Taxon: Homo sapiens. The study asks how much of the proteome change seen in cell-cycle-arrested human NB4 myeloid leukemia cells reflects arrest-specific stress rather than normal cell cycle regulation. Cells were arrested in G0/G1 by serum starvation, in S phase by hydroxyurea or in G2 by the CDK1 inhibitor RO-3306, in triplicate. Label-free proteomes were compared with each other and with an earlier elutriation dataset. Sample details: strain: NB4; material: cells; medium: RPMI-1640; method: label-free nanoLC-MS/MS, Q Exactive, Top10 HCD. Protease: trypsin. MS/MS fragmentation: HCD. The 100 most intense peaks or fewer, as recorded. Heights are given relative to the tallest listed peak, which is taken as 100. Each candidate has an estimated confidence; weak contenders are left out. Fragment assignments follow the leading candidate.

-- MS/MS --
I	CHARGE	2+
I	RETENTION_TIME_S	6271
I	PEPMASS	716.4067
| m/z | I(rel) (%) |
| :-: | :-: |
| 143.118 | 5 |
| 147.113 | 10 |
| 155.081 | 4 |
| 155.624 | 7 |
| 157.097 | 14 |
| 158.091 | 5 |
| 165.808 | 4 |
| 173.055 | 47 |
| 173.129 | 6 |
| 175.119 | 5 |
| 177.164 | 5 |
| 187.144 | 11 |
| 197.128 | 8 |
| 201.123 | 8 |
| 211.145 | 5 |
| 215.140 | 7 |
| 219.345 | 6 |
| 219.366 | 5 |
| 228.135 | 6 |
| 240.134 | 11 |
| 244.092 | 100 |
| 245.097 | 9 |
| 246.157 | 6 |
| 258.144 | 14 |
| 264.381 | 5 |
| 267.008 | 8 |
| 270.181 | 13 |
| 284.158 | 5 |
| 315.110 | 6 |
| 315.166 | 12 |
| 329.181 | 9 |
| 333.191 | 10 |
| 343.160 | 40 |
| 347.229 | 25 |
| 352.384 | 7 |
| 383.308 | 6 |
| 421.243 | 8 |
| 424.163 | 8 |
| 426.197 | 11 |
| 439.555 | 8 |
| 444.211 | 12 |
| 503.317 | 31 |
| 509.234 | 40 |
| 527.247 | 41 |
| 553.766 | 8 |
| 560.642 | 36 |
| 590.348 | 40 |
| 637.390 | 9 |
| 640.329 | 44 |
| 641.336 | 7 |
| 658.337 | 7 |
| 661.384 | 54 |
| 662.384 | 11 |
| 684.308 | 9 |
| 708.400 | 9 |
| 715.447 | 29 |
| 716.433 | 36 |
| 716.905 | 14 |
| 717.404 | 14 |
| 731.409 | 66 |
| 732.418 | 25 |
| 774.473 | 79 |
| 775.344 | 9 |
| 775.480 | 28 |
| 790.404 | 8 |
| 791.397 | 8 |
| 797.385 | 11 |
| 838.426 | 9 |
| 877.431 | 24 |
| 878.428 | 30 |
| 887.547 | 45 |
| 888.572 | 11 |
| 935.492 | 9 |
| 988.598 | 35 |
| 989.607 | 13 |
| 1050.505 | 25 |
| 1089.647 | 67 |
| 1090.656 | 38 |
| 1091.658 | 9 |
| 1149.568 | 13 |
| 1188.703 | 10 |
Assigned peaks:
  147.11 y1 +K
  347.23 y3 +SI
  503.32 y5 +GV
  590.35 y6 +S
  661.38 y7 +A
  774.47 y8 +I
  887.55 y9 +L
  988.60 y10 +T
  1089.65 y11 +T
  1188.70 y12 +V
  173.06 b1 +(carb)-E
  244.09 b2 +A
  343.16 b3 +V
  444.21 b4 +T
  658.34 b6 +TL
  426.20 b4-18
  527.25 b5-18
  640.33 b6-18
  315.17 a3
  157.10 int(GV)
  173.13 int(VT-28)
  187.14 int(TL-28)
  197.13 int(TL-18)
  201.12 int(VT)
  215.14 int(TL)
  329.18 int(IASG)
  245.10 b2 M+1
  641.34 b6-18 M+1
  662.38 y7 M+1
  775.48 y8 M+1
  989.61 y10 M+1
  1090.66 y11 M+1
  1091.66 y11 M+2
Best hit: (carb)-EAVTTLIASGVSIK
Reliability: 99%
Other candidates: nothing close
Molecular formula: C62H110N16O22; Precursor error: +0.5 ppm; Share of listed intensity explained: 59%